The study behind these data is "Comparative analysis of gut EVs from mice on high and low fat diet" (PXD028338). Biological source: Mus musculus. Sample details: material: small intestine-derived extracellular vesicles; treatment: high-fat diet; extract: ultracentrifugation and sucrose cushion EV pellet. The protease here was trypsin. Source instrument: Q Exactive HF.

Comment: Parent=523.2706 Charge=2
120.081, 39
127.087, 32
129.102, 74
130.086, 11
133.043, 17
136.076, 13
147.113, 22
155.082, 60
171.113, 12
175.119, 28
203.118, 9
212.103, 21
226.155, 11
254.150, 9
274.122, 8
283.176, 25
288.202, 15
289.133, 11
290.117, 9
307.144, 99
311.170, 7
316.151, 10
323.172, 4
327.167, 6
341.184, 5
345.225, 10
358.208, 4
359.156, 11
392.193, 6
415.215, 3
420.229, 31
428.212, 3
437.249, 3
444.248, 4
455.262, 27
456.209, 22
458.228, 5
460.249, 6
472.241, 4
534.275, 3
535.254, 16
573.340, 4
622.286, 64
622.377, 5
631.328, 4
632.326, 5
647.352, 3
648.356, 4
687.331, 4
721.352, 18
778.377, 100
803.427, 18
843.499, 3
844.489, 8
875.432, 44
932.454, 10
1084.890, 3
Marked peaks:
mz,ion
147.113,y1
307.144,y2
420.229,y3
535.254,y4
622.286,y5
721.352,y6
778.377,y7
875.432,y8
932.454,y9
171.113,b2
129.102,y1-H2O
130.086,y1-NH3
289.133,y2-H2O
290.117,y2-NH3
127.087,int GP-CO
155.082,int GP
212.103,int GPG
254.150,int PGV
274.122,int IC[Carbamidomethyl]
311.170,int GPGV
316.151,int SDI
341.184,int PGVS
359.156,int GVSD
456.209,int PGVSD
133.043,Imm-C(cam)
Leading candidate: LGPGVSDIC[Carbamidomethyl]K
Probability: 99%
Modified residues: carbamidomethylation on C9 | Formula: C44H76N12O15S | Monoisotopic mass: 1044.5274 Da | Matched intensity: 71% | Bond coverage: 9 of 9 | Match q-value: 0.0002 | From protein: Prosaposin (Psap, Q61207) | Residues: 232-241 | Order taken from the database: none